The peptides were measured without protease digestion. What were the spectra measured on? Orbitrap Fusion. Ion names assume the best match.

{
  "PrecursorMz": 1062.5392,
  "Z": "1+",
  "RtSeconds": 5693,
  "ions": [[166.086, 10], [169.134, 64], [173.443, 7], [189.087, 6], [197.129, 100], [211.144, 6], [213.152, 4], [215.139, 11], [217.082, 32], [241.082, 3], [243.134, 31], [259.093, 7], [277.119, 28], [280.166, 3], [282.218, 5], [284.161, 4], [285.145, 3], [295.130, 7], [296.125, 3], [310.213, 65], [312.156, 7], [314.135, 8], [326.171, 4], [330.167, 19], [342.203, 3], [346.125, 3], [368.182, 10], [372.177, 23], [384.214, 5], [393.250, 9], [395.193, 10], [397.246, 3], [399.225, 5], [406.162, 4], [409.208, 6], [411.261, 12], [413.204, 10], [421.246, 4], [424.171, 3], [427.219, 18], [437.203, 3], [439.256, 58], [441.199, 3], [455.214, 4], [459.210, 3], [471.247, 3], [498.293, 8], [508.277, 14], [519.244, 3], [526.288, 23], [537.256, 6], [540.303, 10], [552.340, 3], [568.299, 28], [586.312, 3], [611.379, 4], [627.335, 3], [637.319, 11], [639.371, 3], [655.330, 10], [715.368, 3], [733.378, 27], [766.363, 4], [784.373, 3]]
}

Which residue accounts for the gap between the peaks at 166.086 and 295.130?
The gap equals 129.044 and corresponds to glutamate (E), which has a residue mass of 129.043.

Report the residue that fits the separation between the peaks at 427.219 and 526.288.
The interval measures 99.069 and matches valine (V), residue mass 99.068.

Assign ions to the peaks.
{"310.213": "internal IPV", "439.256": "internal EIPV", "217.082": "b2", "568.299": "internal PVLEE", "277.119": "y2-H2O", "733.378": "y6", "526.288": "b5", "372.177": "internal LEE", "330.167": "b3", "427.219": "b4", "508.277": "b5-H2O", "166.086": "y1", "498.293": "a5", "295.130": "y2", "189.087": "a2", "409.208": "b4-H2O", "537.256": "y4", "399.225": "a4", "406.162": "y3-H2O", "611.379": "a6", "342.203": "internal VLE", "471.247": "internal VLEE", "639.371": "b6", "715.368": "y6-H2O", "424.171": "y3", "519.244": "y4-H2O"}

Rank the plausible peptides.
SEIPVLEEF
Match confidence: 0.99

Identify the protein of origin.
DNA polymerase epsilon catalytic subunit A (POLE, Q07864), residues 1598 to 1606.

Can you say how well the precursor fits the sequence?
Taking 1062.5354 as the calculated m/z, the error equals +3.6 ppm.

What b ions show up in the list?
b2, b3, b4, b5 and b6.